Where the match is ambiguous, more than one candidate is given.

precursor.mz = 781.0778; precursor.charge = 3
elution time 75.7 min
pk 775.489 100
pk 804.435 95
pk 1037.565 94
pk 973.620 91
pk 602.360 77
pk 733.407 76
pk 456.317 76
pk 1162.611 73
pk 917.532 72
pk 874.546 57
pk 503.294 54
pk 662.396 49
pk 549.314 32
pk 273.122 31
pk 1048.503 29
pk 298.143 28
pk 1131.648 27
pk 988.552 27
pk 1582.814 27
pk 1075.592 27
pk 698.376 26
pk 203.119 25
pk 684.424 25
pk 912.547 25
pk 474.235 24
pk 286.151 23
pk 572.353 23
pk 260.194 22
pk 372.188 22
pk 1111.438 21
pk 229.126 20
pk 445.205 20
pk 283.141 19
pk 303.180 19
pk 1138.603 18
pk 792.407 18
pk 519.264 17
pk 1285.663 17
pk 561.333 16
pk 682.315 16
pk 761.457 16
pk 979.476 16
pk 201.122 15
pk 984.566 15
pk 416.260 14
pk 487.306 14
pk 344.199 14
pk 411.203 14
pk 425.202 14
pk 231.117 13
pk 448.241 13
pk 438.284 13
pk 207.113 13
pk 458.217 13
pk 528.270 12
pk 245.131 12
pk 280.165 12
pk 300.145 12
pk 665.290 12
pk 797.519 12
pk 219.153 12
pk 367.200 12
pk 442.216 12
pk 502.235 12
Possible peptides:
* TGNVFYSPLSISSALAMVSLGAR | 99%
Molecular formula: C104H169N27O32S | Calculated mass: 2340.2148 Da | Error: -1.4 ppm | Explained intensity: 40% | Bond coverage: 15 of 22 | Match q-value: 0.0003
Assignments:
| m/z | ion |
|---|---|
| 303.180 | y3 +GAR |
| 416.260 | y4 +L |
| 503.294 | y5 +S |
| 602.360 | y6 +V |
| 733.407 | y7 +M |
| 367.200 | y7++ |
| 804.435 | y8 +A |
| 917.532 | y9 +L |
| 988.552 | y10 +A |
| 1075.592 | y11 +S |
| 1162.611 | y12 +S |
| 273.122 | b3 +TGN |
| 372.188 | b4 +V |
| 519.264 | b5 +F |
| 682.315 | b6 +Y |
| 979.476 | b9 +SPL |
| 229.126 | y2-NH3 |
| 286.151 | y3-NH3 |
| 502.235 | b5-NH3 |
| 665.290 | b6-NH3 |
| 1048.503 | b10-H2O |

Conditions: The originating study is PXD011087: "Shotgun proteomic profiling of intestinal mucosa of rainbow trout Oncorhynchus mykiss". Species sampled: Oncorhynchus mykiss. Recorded for this sample: material: posterior intestinal mucosa; treatment: Yersinia ruckeri biotype 2 (A7959-11) bath exposure; time: 3 days post exposure; extract: FASP tryptic digest. Proteins were cut into peptides with trypsin. Recorded on TripleTOF 5600.